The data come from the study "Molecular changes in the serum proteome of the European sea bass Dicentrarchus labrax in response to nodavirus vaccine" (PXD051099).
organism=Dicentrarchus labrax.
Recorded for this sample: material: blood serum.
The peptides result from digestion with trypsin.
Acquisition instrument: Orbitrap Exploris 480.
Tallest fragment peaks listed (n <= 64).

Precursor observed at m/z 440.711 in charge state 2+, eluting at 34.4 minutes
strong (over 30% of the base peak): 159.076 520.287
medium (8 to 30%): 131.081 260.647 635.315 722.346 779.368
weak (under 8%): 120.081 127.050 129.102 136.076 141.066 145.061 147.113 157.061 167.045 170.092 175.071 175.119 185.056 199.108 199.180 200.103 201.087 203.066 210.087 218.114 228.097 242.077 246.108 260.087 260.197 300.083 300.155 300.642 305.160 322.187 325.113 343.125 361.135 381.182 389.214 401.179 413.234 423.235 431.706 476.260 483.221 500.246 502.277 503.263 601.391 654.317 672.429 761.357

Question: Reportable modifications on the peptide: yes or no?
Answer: Nope.

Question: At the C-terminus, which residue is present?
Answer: R = arginine.

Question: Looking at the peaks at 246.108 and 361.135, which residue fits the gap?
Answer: The interval measures 115.027 and matches aspartate (D), residue mass 115.027.

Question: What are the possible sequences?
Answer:
1. TGSDPTFR [firm]

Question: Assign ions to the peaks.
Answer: [(175.119, "y1+"), (322.187, "y2+"), (423.235, "y3+"), (520.287, "y4+"), (260.647, "y4++"), (635.315, "y5+"), (722.346, "y6+"), (779.368, "y7+"), (159.076, "b2+"), (246.108, "b3+"), (361.135, "b4+"), (305.160, "y2-NH3+"), (502.277, "y4-H2O+"), (503.263, "y4-NH3+"), (761.357, "y7-H2O+"), (381.182, "y7-H2O++"), (141.066, "b2-H2O+"), (228.097, "b3-H2O+"), (343.125, "b4-H2O+"), (131.081, "a2+"), (218.114, "a3+"), (431.706, "prec-H2O++"), (127.050, "internal GS-H2O"), (145.061, "internal GS"), (175.071, "internal SD-CO"), (185.056, "internal SD-H2O"), (199.108, "internal PT"), (203.066, "internal SD"), (242.077, "internal GSD-H2O"), (260.087, "internal GSD"), (120.081, "F immonium")]